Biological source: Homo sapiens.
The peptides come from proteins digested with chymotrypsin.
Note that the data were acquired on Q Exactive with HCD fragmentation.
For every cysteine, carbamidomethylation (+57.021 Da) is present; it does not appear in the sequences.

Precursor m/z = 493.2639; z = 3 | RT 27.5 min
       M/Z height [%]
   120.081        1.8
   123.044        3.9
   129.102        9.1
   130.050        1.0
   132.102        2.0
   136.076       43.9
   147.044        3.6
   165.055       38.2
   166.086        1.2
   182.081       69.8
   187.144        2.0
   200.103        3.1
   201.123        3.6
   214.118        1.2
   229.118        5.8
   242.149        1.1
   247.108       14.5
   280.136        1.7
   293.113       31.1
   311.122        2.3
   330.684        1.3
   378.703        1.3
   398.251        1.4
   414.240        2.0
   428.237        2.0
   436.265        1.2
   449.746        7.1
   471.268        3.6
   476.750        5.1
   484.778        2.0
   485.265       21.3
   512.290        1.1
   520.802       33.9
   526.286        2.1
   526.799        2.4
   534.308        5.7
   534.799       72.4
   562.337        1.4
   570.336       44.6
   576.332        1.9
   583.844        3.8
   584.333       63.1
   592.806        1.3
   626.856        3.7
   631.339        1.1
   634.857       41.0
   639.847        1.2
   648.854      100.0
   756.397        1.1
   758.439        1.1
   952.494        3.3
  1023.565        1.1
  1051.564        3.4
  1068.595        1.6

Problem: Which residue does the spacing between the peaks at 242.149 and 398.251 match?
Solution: It works out to 156.102, which fits arginine (R) (residue mass 156.101).

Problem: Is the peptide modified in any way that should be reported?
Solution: No reportable modification.

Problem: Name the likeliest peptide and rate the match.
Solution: LQRAGRSEAVVEY
Match confidence: 99%

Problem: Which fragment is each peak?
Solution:
* 648.854 = b12++
* 534.799 = b10++
* 182.081 = y1+
* 584.333 = b11++
* 136.076 = imm(Y)
* 293.113 = y2-H2O+
* 485.265 = b9++
* 449.746 = b8++
* 229.118 = int VE
* 476.750 = b9-NH3++
* 201.123 = int VE-CO
* 1051.564 = b10-NH3+
* 952.494 = b9-NH3+
* 311.122 = y2+
* 526.286 = b10-NH3++
* 1068.595 = b10+
* 398.251 = b3+
* 639.847 = b12-H2O++
* 242.149 = b2+

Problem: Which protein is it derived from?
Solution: Staphylococcal nuclease domain-containing protein 1 (SND1, Q7KZF4), residues 521 to 533.

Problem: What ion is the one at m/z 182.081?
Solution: The ion y1+ accounts for m/z 182.081: the last residue (Y), charge 1+.

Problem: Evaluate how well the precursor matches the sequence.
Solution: Error in ppm: +0.9 (calculated m/z 493.2634).